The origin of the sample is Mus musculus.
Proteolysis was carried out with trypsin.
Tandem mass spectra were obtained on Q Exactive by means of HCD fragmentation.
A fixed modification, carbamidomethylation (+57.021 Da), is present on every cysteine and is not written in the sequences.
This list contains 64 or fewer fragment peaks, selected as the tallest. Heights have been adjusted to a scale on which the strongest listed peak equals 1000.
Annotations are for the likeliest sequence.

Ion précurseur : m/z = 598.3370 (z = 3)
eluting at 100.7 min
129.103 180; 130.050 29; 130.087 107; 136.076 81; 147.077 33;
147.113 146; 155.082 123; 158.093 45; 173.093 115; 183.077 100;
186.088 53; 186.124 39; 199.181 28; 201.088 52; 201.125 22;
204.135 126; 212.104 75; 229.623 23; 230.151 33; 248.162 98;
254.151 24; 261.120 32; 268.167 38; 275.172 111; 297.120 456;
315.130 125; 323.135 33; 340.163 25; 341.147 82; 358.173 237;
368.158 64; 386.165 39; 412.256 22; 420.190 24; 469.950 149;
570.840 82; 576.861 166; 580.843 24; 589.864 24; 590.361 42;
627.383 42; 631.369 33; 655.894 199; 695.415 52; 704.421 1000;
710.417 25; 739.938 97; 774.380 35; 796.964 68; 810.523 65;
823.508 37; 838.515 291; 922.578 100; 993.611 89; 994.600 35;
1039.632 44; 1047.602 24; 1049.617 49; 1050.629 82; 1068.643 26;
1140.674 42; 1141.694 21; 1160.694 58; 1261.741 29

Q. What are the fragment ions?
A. 129.103 = y1-H2O+, 130.087 = y1-NH3+, 147.113 = y1+, 155.082 = internal-PG, 158.093 = internal-AN-CO, 173.093 = a2+, 183.077 = b2-H2O+, 186.088 = internal-AN, 201.088 = b2+, 230.151 = y2-H2O+, 248.162 = y2+, 268.167 = internal-PGL, 297.120 = b3-H2O+, 315.130 = b3+, 340.163 = internal-NAPG, 358.173 = a4+, 368.158 = b4-H2O+, 386.165 = b4+, 570.840 = y11++, 627.383 = y12++, 655.894 = y13++, 695.415 = y14-H2O++, 704.421 = y14++, 739.938 = y15++, 796.964 = y16++, 1039.632 = y10+, 1140.674 = y11+

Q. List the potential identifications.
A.
  EANAPGLTSGPRPLALTK - 99%
Probably mixed in: TPIRLELVAGK, charge 2, m/z 598.87; its peaks: 204.135 = y2+, 275.172 = y3+, 710.417 = b6+, 823.508 = b7+, 922.578 = b8+, 993.611 = b9+, 1050.629 = b10+